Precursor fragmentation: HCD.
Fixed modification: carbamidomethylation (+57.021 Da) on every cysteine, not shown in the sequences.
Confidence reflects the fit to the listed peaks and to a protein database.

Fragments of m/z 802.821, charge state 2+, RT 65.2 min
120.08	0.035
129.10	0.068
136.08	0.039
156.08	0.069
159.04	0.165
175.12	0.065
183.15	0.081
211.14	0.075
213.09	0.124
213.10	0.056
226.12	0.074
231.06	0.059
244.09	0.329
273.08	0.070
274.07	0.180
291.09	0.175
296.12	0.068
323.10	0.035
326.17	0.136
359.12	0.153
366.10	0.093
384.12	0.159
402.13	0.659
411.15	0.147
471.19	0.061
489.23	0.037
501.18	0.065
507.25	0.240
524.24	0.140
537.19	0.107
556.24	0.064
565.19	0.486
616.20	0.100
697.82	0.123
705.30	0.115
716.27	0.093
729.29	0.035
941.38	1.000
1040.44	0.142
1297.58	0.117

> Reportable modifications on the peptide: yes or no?
Yes, carbamylation on the N-terminus.

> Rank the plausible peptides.
(carb)-DDQYVPQCDDLGH, 0.99

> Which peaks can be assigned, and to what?
941.38	y8
402.13	b3
565.19	b4
244.09	int. DQ
274.07	b2
159.04	b1
384.12	b3-H2O
1040.44	y9
537.19	a4
616.20	int. PQCDD
716.27	y6
226.12	int. PQ
156.08	y1
501.18	int. PQCD
556.24	y5
471.19	y8++
231.06	int. DD
213.10	y2
136.08	imm Y
729.29	int. PQCDDL

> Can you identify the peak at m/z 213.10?
m/z 213.10 is due to y2, that is, the last 2 residues (GH), charge 1+.